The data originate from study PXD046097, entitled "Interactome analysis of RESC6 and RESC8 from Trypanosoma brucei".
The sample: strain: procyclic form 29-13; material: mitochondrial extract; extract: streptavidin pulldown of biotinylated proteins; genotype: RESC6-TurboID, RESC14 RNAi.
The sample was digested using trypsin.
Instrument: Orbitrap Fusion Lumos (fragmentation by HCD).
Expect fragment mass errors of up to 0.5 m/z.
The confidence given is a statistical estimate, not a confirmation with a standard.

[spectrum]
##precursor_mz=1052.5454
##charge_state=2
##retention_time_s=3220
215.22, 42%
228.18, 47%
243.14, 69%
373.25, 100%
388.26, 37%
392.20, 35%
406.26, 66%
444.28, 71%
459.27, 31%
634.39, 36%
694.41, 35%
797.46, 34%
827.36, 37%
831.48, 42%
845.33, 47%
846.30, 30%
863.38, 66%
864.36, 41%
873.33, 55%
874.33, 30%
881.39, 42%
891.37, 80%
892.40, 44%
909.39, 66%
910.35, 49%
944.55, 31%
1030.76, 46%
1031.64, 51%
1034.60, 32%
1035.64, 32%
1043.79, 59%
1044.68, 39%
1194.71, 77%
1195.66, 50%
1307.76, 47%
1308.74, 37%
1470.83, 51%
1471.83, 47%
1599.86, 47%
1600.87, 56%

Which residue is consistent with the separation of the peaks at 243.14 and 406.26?
Measured gap 163.12 versus residue mass 163.06: a match to tyrosine (Y).

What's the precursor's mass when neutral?
Taking the proton mass 1.00728 off the m/z and then multiplying by 2 gives 2103.076 Da.

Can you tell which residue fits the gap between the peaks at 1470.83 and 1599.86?
The spacing comes out at 129.03. That corresponds to glutamate (E), residue mass 129.04.

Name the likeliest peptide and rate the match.
ELYVEYIYSLHHIAPEK (confident)

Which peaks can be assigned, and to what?
- 373.25: y3
- 1194.71: y10
- 444.28: y4
- 243.14: b2
- 406.26: b3
- 1043.79: precursor-H2O²⁺
- 1600.87: y13 13C
- 1031.64: y9
- 1470.83: y12
- 1195.66: y10 13C
- 1599.86: y13
- 1307.76: y11
- 1471.83: y12 13C
- 215.22: a2
- 831.48: y7
- 1308.74: y11 13C
- 388.26: b3-H2O
- 634.39: b5
- 694.41: y6
- 797.46: b6
- 944.55: y8

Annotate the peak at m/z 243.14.
The ion at m/z 243.14 is b2, corresponding to the first 2 residues (EL), charge 1+.

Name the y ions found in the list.
y3, y4, y6, y7, y8, y9, y10, y11, y12 and y13.

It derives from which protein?
Paraflagellar rod protein (Tb03.5L5.480, Q580U4), residues 1170 to 1186.

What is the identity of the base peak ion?
The m/z 373.25 peak is y3, meaning the last 3 residues (PEK), charge 1+.